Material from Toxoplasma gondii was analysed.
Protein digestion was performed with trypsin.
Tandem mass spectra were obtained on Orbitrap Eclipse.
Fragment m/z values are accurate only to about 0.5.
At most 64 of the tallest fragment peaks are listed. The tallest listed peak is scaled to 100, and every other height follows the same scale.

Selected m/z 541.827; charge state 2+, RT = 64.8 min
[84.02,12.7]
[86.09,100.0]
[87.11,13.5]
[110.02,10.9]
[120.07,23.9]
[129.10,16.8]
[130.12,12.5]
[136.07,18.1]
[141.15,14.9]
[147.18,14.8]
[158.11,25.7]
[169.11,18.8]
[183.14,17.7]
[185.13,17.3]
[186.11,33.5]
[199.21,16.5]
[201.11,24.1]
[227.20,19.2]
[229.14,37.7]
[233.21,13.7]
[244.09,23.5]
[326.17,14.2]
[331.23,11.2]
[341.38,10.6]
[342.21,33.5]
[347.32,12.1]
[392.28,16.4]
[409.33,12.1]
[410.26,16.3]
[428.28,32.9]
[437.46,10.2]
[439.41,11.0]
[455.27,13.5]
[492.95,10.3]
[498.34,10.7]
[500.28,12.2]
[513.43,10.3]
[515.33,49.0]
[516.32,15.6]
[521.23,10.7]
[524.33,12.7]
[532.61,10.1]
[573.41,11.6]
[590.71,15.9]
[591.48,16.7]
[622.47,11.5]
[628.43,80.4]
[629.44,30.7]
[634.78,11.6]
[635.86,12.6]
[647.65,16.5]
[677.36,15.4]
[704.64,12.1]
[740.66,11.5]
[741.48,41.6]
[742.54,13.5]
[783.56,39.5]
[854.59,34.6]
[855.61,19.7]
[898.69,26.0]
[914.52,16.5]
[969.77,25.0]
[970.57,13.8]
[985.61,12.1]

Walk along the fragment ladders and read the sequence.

In neutral form, the 2+ precursor at m/z 541.827 has a mass of 1081.639 Da.

From the C-terminus, the y series, with water plus one proton (19.018) as its origin:
y1 147.18: +128.16 = K/Q
y2 244.09: +96.91 = P
y3 331.23: +87.14 = S
y4 428.28: +97.05 = P
y5 515.33: +87.05 = S
y6 628.43: +113.10 = L/I
y7 741.48: +113.05 = L/I
y8 854.59: +113.11 = L/I
Delta mass, final y ion to intact peptide (MH+): 228.06 = a mass that would fit D + L/I, or E + V, or M + P, or N + N

Reading the b ions from the N-terminus, with a proton (1.007) as the start:
b2 229.14: +228.13 = a mass that would fit D + L/I, or E + V, or M + P, or N + N
b3 342.21: +113.07 = L/I
b4 455.27: +113.06 = L/I

That gives {228.13}LLLSPSP(K/Q); these steps do not settle the rest. I and L are not distinguished.

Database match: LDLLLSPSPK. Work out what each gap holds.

LD weighs 228.111, for the gap of 228.13.
Its calculated mass is 1081.638 Da, and the precursor gives 1081.639.

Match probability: 0.99
Identified fragments: 129.10 [y1-H2O] | 147.18 [y1] | 201.11 [a2] | 227.20 [y2-NH3] | 229.14 [b2] | 244.09 [y2] | 331.23 [y3] | 342.21 [b3] | 410.26 [y4-H2O] | 428.28 [y4] | 455.27 [b4] | 515.33 [y5] | 516.32 [y5 13C] | 628.43 [y6] | 629.44 [y6 13C] | 741.48 [y7] | 742.54 [y7 13C] | 854.59 [y8] | 855.61 [y8 13C]